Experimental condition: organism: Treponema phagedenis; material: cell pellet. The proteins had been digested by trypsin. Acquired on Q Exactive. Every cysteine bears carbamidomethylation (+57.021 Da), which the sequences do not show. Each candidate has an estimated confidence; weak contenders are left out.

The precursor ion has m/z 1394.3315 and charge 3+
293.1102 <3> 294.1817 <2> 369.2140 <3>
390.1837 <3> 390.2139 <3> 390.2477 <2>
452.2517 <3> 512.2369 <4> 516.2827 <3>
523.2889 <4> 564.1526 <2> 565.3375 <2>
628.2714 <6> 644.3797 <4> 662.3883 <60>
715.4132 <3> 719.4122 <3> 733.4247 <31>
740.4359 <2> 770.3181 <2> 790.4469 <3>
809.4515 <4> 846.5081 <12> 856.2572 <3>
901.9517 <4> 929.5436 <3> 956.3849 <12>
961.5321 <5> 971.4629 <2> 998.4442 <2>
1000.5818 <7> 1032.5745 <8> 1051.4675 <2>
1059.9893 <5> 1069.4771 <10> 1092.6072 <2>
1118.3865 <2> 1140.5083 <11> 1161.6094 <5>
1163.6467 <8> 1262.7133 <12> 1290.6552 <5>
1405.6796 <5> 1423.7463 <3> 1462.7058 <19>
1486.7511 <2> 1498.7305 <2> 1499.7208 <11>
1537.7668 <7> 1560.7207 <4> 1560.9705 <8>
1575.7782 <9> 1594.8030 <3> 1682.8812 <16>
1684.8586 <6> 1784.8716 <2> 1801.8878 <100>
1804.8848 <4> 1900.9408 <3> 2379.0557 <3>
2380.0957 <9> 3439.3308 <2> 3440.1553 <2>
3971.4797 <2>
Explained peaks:
  294.1817 y_2
  369.2140 int(PGTL)
  452.2517 int(PKPE)
  512.2369 int(PELGD)
  516.2827 int(PGTLF)
  523.2889 b_5
  565.3375 y_5
  644.3797 y_6-H2O
  662.3883 y_6
  715.4132 b_7-H2O
  733.4247 b_7
  790.4469 b_8
  846.5081 y_8
  961.5321 y_9
  1000.5818 b_10
  1032.5745 y_10
  1161.6094 y_11
  1163.6467 b_11
  1262.7133 b_12
  1290.6552 y_12
  1405.6796 y_13
  1462.7058 y_14
  1537.7668 b_14
  1575.7782 y_15
  1594.8030 b_15
  1784.8716 y_17-NH3
  1801.8878 y_17
  1900.9408 y_18
  2380.0957 b_21
Sequence: APKPEPIGPIYVCN(+0.98)GCAYEYVPELGDEEADIAPGTLFK
Match confidence: 98%
PTMs: deamidation on N14 | Formula: C189H282N42O61S2 | Calculated monoisotopic mass: 4179.9697 Da | Matched intensity: 69% | Cleavages seen: 21 of 37 | Protein match: Cyclohex-1-ene-1-carbonyl-CoA dehydrogenase (FUT82_13575, A0A0B7GZ80) | Precursor neutral mass: 4179.973 Da